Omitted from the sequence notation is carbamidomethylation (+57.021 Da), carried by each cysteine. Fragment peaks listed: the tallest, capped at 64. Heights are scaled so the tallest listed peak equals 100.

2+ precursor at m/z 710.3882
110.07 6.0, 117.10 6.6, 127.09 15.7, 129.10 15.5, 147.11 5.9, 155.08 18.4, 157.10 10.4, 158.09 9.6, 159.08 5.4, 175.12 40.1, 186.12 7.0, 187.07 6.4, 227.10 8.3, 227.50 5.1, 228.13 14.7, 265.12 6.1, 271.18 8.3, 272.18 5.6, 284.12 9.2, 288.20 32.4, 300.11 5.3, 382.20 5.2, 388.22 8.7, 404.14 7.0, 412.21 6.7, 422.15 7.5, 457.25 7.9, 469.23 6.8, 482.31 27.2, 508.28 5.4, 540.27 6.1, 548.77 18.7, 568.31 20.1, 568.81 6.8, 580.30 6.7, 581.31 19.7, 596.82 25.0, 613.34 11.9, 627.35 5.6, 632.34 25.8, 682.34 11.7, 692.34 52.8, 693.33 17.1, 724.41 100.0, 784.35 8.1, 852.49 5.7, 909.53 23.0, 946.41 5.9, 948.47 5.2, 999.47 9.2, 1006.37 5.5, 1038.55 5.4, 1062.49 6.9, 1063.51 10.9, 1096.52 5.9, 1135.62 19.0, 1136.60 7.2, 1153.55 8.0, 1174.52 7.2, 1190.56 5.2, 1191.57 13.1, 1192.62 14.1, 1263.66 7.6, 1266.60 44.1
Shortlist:
1. GVAGPEGKPGLQGPR, probability 99%
PTMs: none
Chemical formula: C61H102N20O19
Calculated monoisotopic mass: 1418.7630 Da
Precursor error: -0.8 ppm
Explained intensity: 41%
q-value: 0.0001
From protein: Collagen alpha-1(VII) chain (COL7A1, A0AAA9TK71)
Residues: 2146-2160
Taxon: Bos taurus
Measured neutral mass: 1418.762 Da
Matched peaks:
110.07 6.0 = ?, 117.10 6.6 = ?, 127.09 15.7 = ?, 129.10 15.5 = a2+, 147.11 5.9 = ?, 155.08 18.4 = ?, 157.10 10.4 = b2+, 158.09 9.6 = y1-NH3+, 159.08 5.4 = ?, 175.12 40.1 = y1+, 186.12 7.0 = ?, 187.07 6.4 = ?, 227.10 8.3 = ?, 227.50 5.1 = ?, 228.13 14.7 = b3+, 265.12 6.1 = ?, 271.18 8.3 = ?, 272.18 5.6 = y2+, 284.12 9.2 = int. GPE, 288.20 32.4 = ?, 300.11 5.3 = ?, 382.20 5.2 = b5+, 388.22 8.7 = ?, 404.14 7.0 = ?, 412.21 6.7 = ?, 422.15 7.5 = ?, 457.25 7.9 = y4+, 469.23 6.8 = ?, 482.31 27.2 = ?, 508.28 5.4 = ?, 540.27 6.1 = ?, 548.77 18.7 = ?, 568.31 20.1 = y11++, 568.81 6.8 = ?, 580.30 6.7 = ?, 581.31 19.7 = ?, 596.82 25.0 = y12++, 613.34 11.9 = ?, 627.35 5.6 = y6+, 632.34 25.8 = y13++, 682.34 11.7 = ?, 692.34 52.8 = ?, 693.33 17.1 = ?, 724.41 100.0 = y7+, 784.35 8.1 = ?, 852.49 5.7 = y8+, 909.53 23.0 = y9+, 946.41 5.9 = ?, 948.47 5.2 = ?, 999.47 9.2 = ?, 1006.37 5.5 = ?, 1038.55 5.4 = y10+, 1062.49 6.9 = ?, 1063.51 10.9 = ?, 1096.52 5.9 = ?, 1135.62 19.0 = y11+, 1136.60 7.2 = ?, 1153.55 8.0 = ?, 1174.52 7.2 = ?, 1190.56 5.2 = ?, 1191.57 13.1 = ?, 1192.62 14.1 = ?, 1263.66 7.6 = y13+, 1266.60 44.1 = ?

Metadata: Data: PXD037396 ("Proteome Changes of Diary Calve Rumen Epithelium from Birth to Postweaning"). Origin (species): Bos taurus. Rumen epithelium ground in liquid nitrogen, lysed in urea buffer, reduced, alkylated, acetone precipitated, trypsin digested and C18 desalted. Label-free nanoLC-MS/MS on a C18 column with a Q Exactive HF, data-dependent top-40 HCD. Experimental condition: strain: Holstein; material: rumen epithelium. The sample was digested using trypsin. Spectra were recorded on Q Exactive HF using HCD fragmentation.